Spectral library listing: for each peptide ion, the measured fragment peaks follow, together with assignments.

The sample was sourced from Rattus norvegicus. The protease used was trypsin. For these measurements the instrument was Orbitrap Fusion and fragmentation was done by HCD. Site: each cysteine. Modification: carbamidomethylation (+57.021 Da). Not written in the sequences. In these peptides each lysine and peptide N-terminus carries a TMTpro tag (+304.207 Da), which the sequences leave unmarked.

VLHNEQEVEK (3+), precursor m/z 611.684
136.076 4
158.093 4
175.119 12
216.098 4 int NE-CO
223.072 3
226.082 7 int NE-H2O
230.170 12
232.177 3
233.180 9
240.098 7 int EQ-H2O
241.082 5
244.093 7 int NE
248.194 3
251.150 6 int LH
252.109 10 int HN
258.108 6 int EQ
305.214 21 tag ion
313.719 6
323.225 6
327.716 41 b3²⁺
355.125 3
362.236 23
372.152 6 int NEQ
376.288 17 a1
381.152 5 int HNE
384.738 38 b4²⁺
388.288 10
392.246 14
403.280 4
404.283 70 b1
435.262 7
449.259 27 b5²⁺
451.320 40 y1
457.773 7
489.373 5 a2
499.291 4
504.776 8 b6-NH3²⁺
509.749 16
513.289 14 b6²⁺
516.364 7
517.367 100 b2
518.754 6
524.754 5
533.760 6
544.321 14
545.324 15
562.353 11 y2-H2O
569.298 5 b7-NH3²⁺
577.810 4 b7²⁺
580.363 35 y2
626.431 9 a3
635.404 5
654.426 18 b3
657.261 33
677.378 4
678.382 6
679.431 19 y3
768.469 4 b4
790.464 5 y4-H2O
808.475 9 y4
919.507 5 y5-NH3
1060.560 11
1065.574 5 y6
1066.575 8
Certainty: 99%

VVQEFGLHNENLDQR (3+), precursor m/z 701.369
120.081 16 F immonium
154.061 3
157.108 4 y1-H2O
158.092 3 y1-NH3
175.119 13 y1
207.088 2
225.135 2
228.134 4 int VQ
230.170 5
232.177 2
233.180 2
244.093 4 int NE
251.114 2
251.150 2 int LH
252.098 2
252.109 8 int HN
258.108 2 int QE
259.108 2
267.156 4
268.140 4
269.124 4
285.167 7 y2-H2O
286.151 14 y2-NH3
303.177 100 y2
305.214 8 tag ion
308.172 2 int GLH
316.208 3
323.224 2
357.177 2 int VQE
358.135 2 int NEN
363.141 2 int HNE-H2O
376.287 12 a1
381.151 2 int HNE
401.177 2 y3-NH3
403.279 2
404.282 35 b1
418.204 2 y3
451.319 9
503.351 26 b2
513.242 3 y8²⁺
520.377 2
603.415 2 a3
607.846 2 b8²⁺
628.303 2 y5-NH3
631.409 17 b3
645.331 7 y5
706.279 2
723.305 6
725.939 2
729.387 2 b10²⁺
732.458 4 a4
756.363 3 y6-H2O
760.452 23 b4
774.374 7 y6
871.391 4 y7-NH3
888.416 20 y7
907.520 6 b5
964.542 19 b6
1008.448 2 y8-NH3
1025.475 9 y8
1049.632 5 a7
1077.626 8 b7
1195.580 5 y10
1342.648 3 y11
Certainty: 99%